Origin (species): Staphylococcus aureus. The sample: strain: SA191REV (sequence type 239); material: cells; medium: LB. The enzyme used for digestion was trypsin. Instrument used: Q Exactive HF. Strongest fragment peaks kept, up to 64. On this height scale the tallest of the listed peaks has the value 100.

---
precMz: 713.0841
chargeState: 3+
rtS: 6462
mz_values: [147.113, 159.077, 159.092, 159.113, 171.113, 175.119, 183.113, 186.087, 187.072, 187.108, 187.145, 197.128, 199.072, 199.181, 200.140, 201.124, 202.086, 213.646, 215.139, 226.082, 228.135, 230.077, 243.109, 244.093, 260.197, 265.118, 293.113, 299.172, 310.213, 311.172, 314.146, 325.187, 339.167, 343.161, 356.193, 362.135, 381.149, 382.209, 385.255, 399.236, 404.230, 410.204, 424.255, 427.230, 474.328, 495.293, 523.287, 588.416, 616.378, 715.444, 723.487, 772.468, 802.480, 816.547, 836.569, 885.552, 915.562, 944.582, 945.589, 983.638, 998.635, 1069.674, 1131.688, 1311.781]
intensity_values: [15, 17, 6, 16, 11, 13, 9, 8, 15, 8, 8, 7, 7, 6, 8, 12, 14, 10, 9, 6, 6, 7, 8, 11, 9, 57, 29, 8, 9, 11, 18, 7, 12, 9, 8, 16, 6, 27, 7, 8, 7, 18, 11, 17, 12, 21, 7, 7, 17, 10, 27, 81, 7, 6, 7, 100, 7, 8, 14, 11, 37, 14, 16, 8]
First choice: VTINDGIINDVFIPLKPLR, probability 90%
Modified residues: none
Elemental formula: C99H165N25O27
Theoretical neutral mass: 2136.2307 Da
Intensity explained: 10%
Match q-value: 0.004
Residues the ladder does not order: V1-T2, I3-I8, N9-V11, P14-K16, P17-L18
Ion assignments:
- y1, 175.119
- b2-18, 183.113
- b2, 201.124
- y3, 385.255
- y6, 723.487
- y7, 836.569
- y8, 983.638
- y11, 1311.781
Further peaks fit a co-eluting peptide: LGANAILGVSIAVAR (2+, m/z 712.93): b2 171.113, b4 356.193, b5 427.230, y6 616.378, y7 715.444, y8 772.468, y9 885.552, y10 998.635, y11 1069.674